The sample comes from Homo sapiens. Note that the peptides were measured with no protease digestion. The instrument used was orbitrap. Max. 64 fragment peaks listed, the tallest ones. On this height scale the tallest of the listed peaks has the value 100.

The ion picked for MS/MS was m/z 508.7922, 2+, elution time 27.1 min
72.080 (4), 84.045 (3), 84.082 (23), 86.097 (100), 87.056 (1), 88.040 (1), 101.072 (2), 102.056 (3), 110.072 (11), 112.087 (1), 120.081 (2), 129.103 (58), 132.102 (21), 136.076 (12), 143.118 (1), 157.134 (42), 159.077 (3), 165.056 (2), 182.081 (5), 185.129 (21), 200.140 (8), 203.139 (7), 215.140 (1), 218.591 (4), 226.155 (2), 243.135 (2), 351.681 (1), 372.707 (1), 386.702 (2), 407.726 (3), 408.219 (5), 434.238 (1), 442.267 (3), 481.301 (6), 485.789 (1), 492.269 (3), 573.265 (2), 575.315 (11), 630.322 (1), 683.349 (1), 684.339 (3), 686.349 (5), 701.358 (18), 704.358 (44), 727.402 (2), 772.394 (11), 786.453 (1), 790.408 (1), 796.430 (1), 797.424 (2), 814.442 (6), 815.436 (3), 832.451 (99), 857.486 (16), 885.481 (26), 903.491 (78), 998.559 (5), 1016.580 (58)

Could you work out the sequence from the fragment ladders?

Precursor neutral mass is 1015.570 Da (m/z 508.7922, charge state 2+).

y-ion ladder, read starting at the C-terminus, from H2O plus a proton (19.018):
y1 132.102: +113.084 = L/I
y2 203.139: +71.037 = A
y 575.315: +372.176 = a mass that would fit W + W
y 704.358: +129.043 = E
y 832.451: +128.093 = K
y 903.491: +71.040 = A
Mass difference, last y ion to MH+: 113.09 = L/I

b series read N-terminus first; origin at a proton (1.007):
b2 185.129: +184.122 = a gap that may be A + L/I (this step gives no order)
b4 442.267: +257.138 = a gap that may be E + K, or R + T (this step gives no order)
b 814.442: +372.175 = a mass that would fit W + W
b 885.481: +71.039 = A
The last b ion falls 113.09 short of MH+ minus water, which corresponds to L/I

So far the sequence reads LAKE[372.175]AL, with masses in place of the unread parts. Read L as L or I.

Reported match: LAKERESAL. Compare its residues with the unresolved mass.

- RES: calculated 372.176, observed 372.175
The whole peptide comes to 1015.566 Da, against 1015.570 measured.

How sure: high
Identified fragments: 84.045 immonium E-H2O, 84.082 immonium K-NH3, 86.097 immonium L/I, 102.056 immonium E, 112.087 immonium R-NH3, 132.102 y1, 157.134 a2, 159.077 int. SA, 185.129 b2, 200.140 int. AK, 203.139 y2, 407.726 b7^2, 408.219 y7-NH3^2, 434.238 b8-H2O^2, 442.267 b4, 575.315 y5, 686.349 y6-H2O, 704.358 y6, 786.453 a7, 796.430 b7-H2O, 797.424 b7-NH3, 814.442 b7, 832.451 y7, 857.486 a8, 885.481 b8, 903.491 y8, 1016.580 prec